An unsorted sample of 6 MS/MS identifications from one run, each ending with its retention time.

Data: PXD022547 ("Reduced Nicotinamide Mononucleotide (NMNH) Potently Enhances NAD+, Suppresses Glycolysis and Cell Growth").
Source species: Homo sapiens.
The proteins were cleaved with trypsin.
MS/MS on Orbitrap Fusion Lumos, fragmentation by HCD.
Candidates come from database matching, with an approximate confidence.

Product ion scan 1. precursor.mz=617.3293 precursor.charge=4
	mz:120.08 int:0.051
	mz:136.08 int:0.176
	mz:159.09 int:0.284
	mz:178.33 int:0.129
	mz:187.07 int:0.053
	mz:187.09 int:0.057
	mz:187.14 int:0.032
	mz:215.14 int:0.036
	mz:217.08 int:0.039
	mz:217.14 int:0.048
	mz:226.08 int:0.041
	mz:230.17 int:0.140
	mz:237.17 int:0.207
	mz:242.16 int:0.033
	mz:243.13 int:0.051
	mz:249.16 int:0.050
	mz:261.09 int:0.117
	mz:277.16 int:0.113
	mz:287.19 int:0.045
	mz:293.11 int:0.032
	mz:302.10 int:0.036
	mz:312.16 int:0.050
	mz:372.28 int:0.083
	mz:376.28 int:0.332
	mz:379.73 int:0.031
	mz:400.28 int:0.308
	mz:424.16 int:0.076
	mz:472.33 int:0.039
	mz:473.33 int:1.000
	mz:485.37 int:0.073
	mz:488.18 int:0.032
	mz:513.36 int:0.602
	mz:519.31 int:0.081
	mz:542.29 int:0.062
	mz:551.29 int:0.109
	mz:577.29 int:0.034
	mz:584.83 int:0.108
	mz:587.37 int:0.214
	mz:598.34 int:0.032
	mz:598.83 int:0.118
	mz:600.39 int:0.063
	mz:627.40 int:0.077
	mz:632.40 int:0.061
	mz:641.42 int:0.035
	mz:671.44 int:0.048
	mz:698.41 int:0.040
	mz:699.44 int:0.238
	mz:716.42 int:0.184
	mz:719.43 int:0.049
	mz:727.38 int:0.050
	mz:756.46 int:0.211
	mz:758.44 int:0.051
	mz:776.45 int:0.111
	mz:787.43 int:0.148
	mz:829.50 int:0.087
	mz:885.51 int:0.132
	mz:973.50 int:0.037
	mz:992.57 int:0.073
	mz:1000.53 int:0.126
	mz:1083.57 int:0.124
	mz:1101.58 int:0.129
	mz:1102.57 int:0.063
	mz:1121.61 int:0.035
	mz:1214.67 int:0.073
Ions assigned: 376.28 -> y1, 473.33 -> y2, 237.17 -> y2 2+, 587.37 -> y3, 716.42 -> y4, 829.50 -> y5, 992.57 -> y6, 1121.61 -> y7, 287.19 -> b1, 400.28 -> b2, 513.36 -> b3, 699.44 -> b4, 756.46 -> b5, 885.51 -> b6, 1000.53 -> b7, 1101.58 -> b8, 1214.67 -> b9, 698.41 -> y4-H2O, 1083.57 -> b8-H2O, 372.28 -> a2, 485.37 -> a3, 671.44 -> a4, 187.07 -> GE internal, 187.14 -> TL-CO internal, 215.14 -> TL internal, 217.08 -> DT internal, 243.13 -> LE internal, 261.09 -> ME internal, 293.11 -> EY internal, 302.10 -> GED internal, 424.16 -> MEY internal, 488.18 -> WGED internal, 136.08 -> immonium Y, 159.09 -> immonium W, 230.17 -> whole tag
Match: [TMT6plex]-GIIWGEDTLMEYLENPK[TMT6plex] - 99%
Retention time: 104.9 min

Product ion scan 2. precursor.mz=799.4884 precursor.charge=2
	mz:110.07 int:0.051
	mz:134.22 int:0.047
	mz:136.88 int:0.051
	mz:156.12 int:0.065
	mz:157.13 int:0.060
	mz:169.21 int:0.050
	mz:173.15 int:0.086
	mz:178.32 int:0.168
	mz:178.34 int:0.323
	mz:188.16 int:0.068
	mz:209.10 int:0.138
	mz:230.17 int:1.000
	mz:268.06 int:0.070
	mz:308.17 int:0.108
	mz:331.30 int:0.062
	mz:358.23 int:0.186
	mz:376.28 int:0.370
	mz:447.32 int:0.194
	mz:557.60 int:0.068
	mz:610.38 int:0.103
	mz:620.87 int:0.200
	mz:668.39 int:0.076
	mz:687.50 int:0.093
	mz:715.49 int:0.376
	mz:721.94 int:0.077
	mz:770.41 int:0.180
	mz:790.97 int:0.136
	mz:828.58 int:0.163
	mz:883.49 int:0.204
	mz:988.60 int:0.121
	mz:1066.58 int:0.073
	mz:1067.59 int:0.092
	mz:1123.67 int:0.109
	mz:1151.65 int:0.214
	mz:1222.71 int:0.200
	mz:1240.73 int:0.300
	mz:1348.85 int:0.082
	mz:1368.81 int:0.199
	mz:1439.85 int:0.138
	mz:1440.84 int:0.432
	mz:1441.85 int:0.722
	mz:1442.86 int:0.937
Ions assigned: 376.28 -> y1, 447.32 -> y2, 610.38 -> y3, 770.41 -> y4, 883.49 -> y5, 620.87 -> y6 2+, 358.23 -> b1, 715.49 -> b2, 828.58 -> b3, 988.60 -> b4, 1151.65 -> b5, 1222.71 -> b6, 687.50 -> a2, 1123.67 -> a5, 790.97 -> precursor-NH3 2+, 230.17 -> whole tag
Match: [TMT6plex]-QK[TMT6plex]IC[Carbamidomethyl]YAK[TMT6plex] - 99%
Retention time: 31.9 min

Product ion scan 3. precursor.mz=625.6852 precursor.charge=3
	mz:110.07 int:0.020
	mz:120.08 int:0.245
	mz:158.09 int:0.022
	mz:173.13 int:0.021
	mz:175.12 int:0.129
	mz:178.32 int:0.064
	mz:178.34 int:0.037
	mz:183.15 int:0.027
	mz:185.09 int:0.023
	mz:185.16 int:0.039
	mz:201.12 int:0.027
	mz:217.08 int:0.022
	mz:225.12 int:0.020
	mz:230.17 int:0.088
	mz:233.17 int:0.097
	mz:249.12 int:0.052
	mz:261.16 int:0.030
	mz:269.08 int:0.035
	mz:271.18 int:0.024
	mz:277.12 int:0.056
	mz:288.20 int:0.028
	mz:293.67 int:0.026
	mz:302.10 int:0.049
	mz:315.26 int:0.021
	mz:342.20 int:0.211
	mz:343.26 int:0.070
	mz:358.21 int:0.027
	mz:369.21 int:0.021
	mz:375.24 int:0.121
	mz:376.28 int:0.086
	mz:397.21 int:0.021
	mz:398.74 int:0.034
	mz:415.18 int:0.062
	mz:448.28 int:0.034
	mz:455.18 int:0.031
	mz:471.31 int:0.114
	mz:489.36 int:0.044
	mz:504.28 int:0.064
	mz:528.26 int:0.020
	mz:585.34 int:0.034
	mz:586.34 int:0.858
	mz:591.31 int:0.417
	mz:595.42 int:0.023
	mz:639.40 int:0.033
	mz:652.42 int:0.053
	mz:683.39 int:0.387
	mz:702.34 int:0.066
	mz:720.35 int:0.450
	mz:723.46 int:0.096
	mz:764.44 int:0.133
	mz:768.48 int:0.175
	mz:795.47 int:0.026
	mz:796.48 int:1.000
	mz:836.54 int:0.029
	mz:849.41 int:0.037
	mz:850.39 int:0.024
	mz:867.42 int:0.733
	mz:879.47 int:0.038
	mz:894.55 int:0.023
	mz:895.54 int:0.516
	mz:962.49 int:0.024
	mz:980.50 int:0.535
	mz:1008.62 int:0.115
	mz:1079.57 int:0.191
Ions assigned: 175.12 -> y1, 288.20 -> y2, 375.24 -> y3, 504.28 -> y4, 591.31 -> y5, 720.35 -> y6, 867.42 -> y7, 980.50 -> y8, 1079.57 -> y9, 343.26 -> b1, 471.31 -> b2, 586.34 -> b3, 683.39 -> b4, 796.48 -> b5, 895.54 -> b6, 1008.62 -> b7, 158.09 -> y1-NH3, 271.18 -> y2-NH3, 358.21 -> y3-NH3, 702.34 -> y6-H2O, 849.41 -> y7-H2O, 850.39 -> y7-NH3, 962.49 -> y8-H2O, 315.26 -> a1, 768.48 -> a5, 173.13 -> SL-CO internal, 201.12 -> SL internal, 217.08 -> ES internal, 233.17 -> LF-CO internal, 249.12 -> FE-CO internal, 261.16 -> LF internal, 277.12 -> FE internal, 120.08 -> immonium F, 230.17 -> whole tag
Match: [TMT6plex]-LQDPLVLFESESLR - 99%
Retention time: 96.1 min

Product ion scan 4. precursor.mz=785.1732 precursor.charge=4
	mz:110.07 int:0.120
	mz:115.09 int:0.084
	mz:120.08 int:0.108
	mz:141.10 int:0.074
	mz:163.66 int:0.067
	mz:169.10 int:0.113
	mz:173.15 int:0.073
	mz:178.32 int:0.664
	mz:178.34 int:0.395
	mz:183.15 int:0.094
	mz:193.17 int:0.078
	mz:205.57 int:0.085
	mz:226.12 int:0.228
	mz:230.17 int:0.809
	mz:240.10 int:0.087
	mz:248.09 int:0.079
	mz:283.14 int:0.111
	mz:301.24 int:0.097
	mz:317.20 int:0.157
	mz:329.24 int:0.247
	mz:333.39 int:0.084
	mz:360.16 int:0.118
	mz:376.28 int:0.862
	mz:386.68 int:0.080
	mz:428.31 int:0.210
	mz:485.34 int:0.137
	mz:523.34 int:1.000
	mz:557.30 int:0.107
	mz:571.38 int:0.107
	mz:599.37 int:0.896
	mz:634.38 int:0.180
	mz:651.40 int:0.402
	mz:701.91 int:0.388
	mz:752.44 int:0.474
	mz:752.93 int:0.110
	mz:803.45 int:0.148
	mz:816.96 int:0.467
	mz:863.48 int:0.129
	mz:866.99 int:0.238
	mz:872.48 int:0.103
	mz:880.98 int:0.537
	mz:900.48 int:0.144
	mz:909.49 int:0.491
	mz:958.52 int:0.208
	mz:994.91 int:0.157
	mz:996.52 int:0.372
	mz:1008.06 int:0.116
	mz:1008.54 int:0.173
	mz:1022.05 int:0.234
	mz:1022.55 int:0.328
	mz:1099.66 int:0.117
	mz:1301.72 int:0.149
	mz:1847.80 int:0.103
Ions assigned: 376.28 -> y1, 523.34 -> y2, 651.40 -> y3, 752.44 -> y4, 996.52 -> y6, 329.24 -> b1, 428.31 -> b2, 599.37 -> b4, 958.52 -> b7, 701.91 -> b9 2+, 816.96 -> b11 2+, 880.98 -> b12 2+, 909.49 -> b13 2+, 1022.05 -> b15 2+, 634.38 -> y3-NH3, 863.48 -> y5-H2O, 872.48 -> b12-NH3 2+, 900.48 -> b13-H2O 2+, 301.24 -> a1, 571.38 -> a4, 226.12 -> PQ internal, 283.14 -> QGP internal, 360.16 -> PFD internal, 120.08 -> immonium F, 230.17 -> whole tag, 1022.55 -> b15 2+ iso1
Match: [TMT6plex]-VVGNPFDSK[TMT6plex]TEQGPQVDETQFK[TMT6plex] - 99%
Retention time: 67.2 min

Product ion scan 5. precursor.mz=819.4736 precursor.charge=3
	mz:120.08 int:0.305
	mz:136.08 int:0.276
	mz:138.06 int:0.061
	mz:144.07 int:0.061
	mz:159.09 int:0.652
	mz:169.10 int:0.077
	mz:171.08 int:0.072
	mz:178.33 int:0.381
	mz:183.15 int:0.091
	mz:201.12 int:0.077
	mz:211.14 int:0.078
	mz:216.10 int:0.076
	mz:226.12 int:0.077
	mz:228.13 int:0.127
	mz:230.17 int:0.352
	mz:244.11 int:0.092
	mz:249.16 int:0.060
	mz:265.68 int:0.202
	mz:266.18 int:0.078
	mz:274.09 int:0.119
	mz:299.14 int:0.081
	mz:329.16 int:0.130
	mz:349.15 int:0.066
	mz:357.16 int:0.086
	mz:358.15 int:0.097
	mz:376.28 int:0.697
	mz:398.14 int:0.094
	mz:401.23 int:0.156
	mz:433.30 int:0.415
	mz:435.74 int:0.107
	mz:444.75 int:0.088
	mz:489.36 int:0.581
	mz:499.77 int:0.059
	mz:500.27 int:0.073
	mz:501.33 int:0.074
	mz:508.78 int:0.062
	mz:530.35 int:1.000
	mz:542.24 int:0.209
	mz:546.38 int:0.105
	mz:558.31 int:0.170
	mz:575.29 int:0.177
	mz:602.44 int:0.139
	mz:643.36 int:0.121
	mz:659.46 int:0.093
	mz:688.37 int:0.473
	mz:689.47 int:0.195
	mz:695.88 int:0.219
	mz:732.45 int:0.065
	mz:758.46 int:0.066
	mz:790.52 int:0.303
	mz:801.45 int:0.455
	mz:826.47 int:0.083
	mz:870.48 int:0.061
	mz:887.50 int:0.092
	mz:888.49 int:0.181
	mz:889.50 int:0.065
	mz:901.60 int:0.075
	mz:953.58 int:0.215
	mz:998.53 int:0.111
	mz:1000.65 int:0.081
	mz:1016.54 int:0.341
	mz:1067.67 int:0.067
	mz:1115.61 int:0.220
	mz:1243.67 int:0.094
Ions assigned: 376.28 -> y1, 489.36 -> y2, 602.44 -> y3, 689.47 -> y4, 790.52 -> y5, 953.58 -> y6, 575.29 -> b3, 688.37 -> b4, 801.45 -> b5, 888.49 -> b6, 1016.54 -> b7, 1115.61 -> b8, 1243.67 -> b9, 870.48 -> b6-H2O, 998.53 -> b7-H2O, 201.12 -> LS internal, 228.13 -> QV internal, 120.08 -> immonium F, 136.08 -> immonium Y, 230.17 -> whole tag
Match: [TMT6plex]-SEELLSQVQFLYTSLLK[TMT6plex] - 99%
Retention time: 107.3 min

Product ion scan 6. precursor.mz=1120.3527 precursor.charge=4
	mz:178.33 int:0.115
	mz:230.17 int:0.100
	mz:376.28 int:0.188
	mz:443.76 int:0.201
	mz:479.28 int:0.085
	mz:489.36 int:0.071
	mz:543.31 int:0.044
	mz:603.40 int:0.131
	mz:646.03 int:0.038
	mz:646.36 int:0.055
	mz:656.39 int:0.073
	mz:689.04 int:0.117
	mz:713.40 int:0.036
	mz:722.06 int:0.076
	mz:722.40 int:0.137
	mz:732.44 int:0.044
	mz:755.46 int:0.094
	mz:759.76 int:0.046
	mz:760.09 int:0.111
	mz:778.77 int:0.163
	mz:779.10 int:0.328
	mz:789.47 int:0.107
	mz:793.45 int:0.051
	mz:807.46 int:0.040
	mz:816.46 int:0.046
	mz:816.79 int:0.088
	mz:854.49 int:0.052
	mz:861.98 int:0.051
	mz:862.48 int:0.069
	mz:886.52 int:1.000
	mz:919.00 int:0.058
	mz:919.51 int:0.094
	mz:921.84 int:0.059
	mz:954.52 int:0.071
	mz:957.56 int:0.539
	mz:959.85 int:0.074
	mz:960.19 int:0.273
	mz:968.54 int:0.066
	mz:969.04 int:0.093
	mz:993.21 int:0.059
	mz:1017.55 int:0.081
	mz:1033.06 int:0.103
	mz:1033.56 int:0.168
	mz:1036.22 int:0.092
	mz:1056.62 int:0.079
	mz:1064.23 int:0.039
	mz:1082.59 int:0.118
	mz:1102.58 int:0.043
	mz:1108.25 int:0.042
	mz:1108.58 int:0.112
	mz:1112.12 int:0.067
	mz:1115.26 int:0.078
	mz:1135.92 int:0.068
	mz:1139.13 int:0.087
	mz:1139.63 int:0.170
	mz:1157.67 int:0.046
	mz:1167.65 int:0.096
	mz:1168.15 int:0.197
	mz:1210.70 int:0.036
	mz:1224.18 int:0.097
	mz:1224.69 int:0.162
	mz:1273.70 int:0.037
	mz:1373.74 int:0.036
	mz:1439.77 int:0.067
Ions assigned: 376.28 -> y1, 489.36 -> y2, 603.40 -> y3, 732.44 -> y4, 789.47 -> y5, 443.76 -> y6 2+, 957.56 -> y7, 479.28 -> y7 2+, 1056.62 -> y8, 1157.67 -> y9, 1373.74 -> y11, 543.31 -> b3, 656.39 -> b4, 755.46 -> b5, 1017.55 -> b7, 793.45 -> b10 2+, 861.98 -> b11 2+, 919.00 -> b12 2+, 968.54 -> b13 2+, 646.03 -> b13 3+, 1033.06 -> b14 2+, 689.04 -> b14 3+, 1082.59 -> b15 2+, 722.06 -> b15 3+, 1139.13 -> b16 2+, 759.76 -> b16 3+, 1167.65 -> b17 2+, 778.77 -> b17 3+, 1224.18 -> b18 2+, 816.46 -> b18 3+, 959.85 -> b22 3+, 230.17 -> whole tag, 646.36 -> b13 3+ iso1, 722.40 -> b15 3+ iso1, 760.09 -> b16 3+ iso1, 779.10 -> b17 3+ iso1, 816.79 -> b18 3+ iso1, 862.48 -> b11 2+ iso1, 919.51 -> b12 2+ iso1, 969.04 -> b13 2+ iso1, 1033.56 -> b14 2+ iso1, 1139.63 -> b16 2+ iso1, 1168.15 -> b17 2+ iso1, 1224.69 -> b18 2+ iso1
Match: [TMT6plex]-GQQLVMMPNK[TMT6plex]HNVEVLGILSDDVETDTVAPGENLK[TMT6plex] - 99%
Retention time: 86.5 min